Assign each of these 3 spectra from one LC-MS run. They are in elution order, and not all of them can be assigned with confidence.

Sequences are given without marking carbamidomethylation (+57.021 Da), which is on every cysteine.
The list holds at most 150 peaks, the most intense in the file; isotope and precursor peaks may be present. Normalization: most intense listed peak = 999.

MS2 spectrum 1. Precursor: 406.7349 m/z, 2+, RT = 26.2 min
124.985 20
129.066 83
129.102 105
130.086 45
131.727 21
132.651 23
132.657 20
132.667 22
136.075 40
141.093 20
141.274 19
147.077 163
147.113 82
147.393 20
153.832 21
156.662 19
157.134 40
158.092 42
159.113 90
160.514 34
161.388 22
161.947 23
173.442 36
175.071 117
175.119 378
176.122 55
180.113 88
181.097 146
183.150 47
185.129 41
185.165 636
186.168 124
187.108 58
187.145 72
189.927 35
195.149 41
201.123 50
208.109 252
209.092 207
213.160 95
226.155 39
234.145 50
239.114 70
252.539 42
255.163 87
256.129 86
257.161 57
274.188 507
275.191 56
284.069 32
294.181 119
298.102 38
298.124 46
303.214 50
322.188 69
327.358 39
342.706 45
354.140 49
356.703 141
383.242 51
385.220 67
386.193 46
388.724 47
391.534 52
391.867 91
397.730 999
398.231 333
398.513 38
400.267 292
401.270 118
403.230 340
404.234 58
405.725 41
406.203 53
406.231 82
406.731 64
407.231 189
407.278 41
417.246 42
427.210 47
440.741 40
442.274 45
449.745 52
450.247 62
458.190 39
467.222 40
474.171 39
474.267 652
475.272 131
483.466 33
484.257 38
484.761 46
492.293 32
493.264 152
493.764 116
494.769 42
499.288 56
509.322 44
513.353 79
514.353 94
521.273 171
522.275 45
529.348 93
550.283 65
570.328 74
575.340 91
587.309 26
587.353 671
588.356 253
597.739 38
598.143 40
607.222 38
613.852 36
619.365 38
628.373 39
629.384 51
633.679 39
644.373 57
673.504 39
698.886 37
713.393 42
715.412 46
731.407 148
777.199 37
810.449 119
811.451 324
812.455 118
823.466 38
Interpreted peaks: internal-LA-28 (157.134) | y1-17 (158.092) | y1 (175.119) | y1+i (176.122) | internal-LA (185.129) | b2-18 (208.109) | b2-17 (209.092) | y2-17 (257.161) | y2 (274.188) | y2+i (275.191) | y5^2 (294.181) | y6^2 (342.706) | y3-18 (385.220) | prec-18^2 (397.730) | prec-18^2+i (398.231) | y3 (403.230) | y3+i (404.234) | y4 (474.267) | y4+i (475.272) | b5-18 (521.273) | b5-18+i (522.275) | y5-17 (570.328) | y5 (587.353) | y5+i (588.356)
What it could be: {"QPLAEVR": "98%"}

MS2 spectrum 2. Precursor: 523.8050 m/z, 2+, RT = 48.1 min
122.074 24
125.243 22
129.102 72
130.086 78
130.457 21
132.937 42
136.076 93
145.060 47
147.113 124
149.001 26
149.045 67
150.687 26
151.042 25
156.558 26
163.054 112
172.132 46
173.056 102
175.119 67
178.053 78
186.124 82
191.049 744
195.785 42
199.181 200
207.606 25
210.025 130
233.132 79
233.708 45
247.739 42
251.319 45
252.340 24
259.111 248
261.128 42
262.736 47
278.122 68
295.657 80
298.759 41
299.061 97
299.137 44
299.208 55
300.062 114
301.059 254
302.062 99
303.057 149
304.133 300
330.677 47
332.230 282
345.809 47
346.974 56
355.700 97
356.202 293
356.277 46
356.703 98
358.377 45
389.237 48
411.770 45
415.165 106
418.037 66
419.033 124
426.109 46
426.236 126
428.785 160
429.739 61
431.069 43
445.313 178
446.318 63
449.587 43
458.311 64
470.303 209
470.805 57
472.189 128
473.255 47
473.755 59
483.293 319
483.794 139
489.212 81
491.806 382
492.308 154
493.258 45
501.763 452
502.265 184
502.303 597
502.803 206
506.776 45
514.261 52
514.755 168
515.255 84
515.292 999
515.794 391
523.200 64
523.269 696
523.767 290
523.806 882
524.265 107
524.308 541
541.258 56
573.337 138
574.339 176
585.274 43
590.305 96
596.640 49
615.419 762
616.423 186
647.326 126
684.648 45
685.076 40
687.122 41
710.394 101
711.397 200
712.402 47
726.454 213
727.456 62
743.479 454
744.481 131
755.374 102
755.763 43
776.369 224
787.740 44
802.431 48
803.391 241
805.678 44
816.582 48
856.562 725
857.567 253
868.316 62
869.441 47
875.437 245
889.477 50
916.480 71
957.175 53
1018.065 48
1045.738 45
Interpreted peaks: none made
What it could be: not identified

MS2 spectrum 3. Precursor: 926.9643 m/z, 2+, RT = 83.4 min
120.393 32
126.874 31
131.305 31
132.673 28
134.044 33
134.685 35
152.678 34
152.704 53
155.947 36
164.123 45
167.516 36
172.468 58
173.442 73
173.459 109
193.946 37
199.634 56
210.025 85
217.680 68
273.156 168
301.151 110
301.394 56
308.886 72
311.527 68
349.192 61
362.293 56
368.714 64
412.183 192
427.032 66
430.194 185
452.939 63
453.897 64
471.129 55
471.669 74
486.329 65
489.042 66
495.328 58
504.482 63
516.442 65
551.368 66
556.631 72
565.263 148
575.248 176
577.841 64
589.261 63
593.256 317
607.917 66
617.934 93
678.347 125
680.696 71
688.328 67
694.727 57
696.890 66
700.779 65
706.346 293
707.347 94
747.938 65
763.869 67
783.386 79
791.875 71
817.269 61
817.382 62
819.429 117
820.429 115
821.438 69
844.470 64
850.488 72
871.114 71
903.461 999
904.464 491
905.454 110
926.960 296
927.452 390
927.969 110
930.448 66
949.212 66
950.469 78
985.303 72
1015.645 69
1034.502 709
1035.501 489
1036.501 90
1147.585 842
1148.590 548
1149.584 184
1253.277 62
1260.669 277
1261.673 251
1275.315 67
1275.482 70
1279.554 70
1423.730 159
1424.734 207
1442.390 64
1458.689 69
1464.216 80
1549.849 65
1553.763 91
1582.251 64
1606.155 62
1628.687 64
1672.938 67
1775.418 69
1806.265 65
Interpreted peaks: a4 (273.156) | b4 (301.151) | y3 (349.192) | b5-18 (412.183) | b5 (430.194) | a6 (565.263) | b6-18 (575.248) | b6 (593.256) | a7 (678.347) | b7-18 (688.328) | b7 (706.346) | b7+i (707.347) | b8 (819.429) | b8+i (820.429) | b8+2i (821.438) | y8 (903.461) | y8+i (904.464) | prec^2 (926.960) | b9 (950.469) | y9 (1034.502) | y9+i (1035.501) | y9+2i (1036.501) | y10 (1147.585) | y10+i (1148.590) | y10+2i (1149.584) | y11 (1260.669) | y11+i (1261.673) | y12 (1423.730) | y12+i (1424.734)
What it could be: {"SGGVEYIIMPESQIMAK": "85%", "something unlisted": "15%"}

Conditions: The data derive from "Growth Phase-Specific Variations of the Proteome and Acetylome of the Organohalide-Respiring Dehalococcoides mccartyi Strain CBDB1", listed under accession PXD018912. The biological material was derived from Dehalococcoides mccartyi CBDB1. The study examines how the proteome and the lysine acetylome of the organohalide-respiring bacterium Dehalococcoides mccartyi strain CBDB1 change across growth phases when it grows on 1,2,3-trichlorobenzene. Triplicate cultures were harvested in exponential and stationary phase. A second experiment also covered the inoculum and a control culture without electron acceptor, alongside transcript quantification of reductive dehalogenase genes. Experimental condition: strain: CBDB1; material: cells; medium: carbonate-buffered synthetic medium with acetate, hydrogen and 1,2,3-trichlorobenzene. Enzyme: trypsin.